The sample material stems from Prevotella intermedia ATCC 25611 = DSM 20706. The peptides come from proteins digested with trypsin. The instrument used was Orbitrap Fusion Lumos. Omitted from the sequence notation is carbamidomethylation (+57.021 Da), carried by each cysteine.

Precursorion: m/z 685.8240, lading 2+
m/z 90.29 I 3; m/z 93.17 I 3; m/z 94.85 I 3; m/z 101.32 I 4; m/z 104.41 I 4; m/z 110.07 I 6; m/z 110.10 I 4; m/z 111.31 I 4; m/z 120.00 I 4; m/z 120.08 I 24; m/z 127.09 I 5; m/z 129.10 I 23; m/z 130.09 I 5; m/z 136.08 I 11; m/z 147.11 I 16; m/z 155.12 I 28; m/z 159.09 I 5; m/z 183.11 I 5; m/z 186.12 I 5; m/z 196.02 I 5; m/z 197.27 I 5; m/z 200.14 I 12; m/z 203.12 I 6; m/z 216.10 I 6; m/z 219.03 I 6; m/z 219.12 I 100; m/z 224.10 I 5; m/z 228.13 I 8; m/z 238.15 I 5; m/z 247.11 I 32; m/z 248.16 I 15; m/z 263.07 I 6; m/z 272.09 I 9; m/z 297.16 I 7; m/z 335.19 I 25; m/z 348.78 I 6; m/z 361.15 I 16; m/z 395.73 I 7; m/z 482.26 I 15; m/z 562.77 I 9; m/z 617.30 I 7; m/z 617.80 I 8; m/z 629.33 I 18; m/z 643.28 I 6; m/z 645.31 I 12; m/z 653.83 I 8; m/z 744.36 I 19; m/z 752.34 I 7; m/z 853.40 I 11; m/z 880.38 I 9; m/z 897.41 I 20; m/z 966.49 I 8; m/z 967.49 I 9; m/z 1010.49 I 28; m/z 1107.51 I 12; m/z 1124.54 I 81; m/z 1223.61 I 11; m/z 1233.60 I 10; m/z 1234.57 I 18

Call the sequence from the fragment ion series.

The precursor at m/z 685.8240, charge 2+, has a neutral mass of 1369.633 Da.

Start at 19.018 (water plus a proton) and follow the y series from the C-terminus:
y1 147.11: +128.09 = K
y2 248.16: +101.05 = T
y3 335.19: +87.03 = S
y4 482.26: +147.07 = F
y 897.41: +415.15 = an unassigned stretch
y 1010.49: +113.08 = L/I
y 1124.54: +114.05 = N
y 1223.61: +99.07 = V
Subtracting the last y ion from MH+: 147.03 = M(+15.99)

b series, read from the N-terminus, starting from a proton (1.007):
b2 247.11: +246.10 = perhaps M(+15.99) + V (order unknown)
b3 361.15: +114.04 = N

Putting the steps together: M[Oxidation]VNL{415.15}FSTK. This is not a full sequence. Any L could be I.

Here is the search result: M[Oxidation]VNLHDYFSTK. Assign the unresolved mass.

The gap of 415.15 is HDY, calculated 415.149.
Whole peptide: calculated 1369.634 Da, measured 1369.633.

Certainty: confident, 99%
Annotated peaks: 110.07 -> immonium H | 120.08 -> immonium F | 129.10 -> y1-H2O | 130.09 -> y1-NH3 | 136.08 -> immonium Y | 147.11 -> y1 | 183.11 -> b2-CH4SO | 200.14 -> int NL-CO | 219.12 -> a2 | 228.13 -> int NL | 247.11 -> b2 | 248.16 -> y2 | 297.16 -> b3-CH4SO | 335.19 -> y3 | 361.15 -> b3 | 482.26 -> y4 | 562.77 -> y9²⁺ | 653.83 -> p-CH4SO²⁺ | 880.38 -> y7-NH3 | 897.41 -> y7 | 1010.49 -> y8 | 1107.51 -> y9-NH3 | 1124.54 -> y9 | 1223.61 -> y10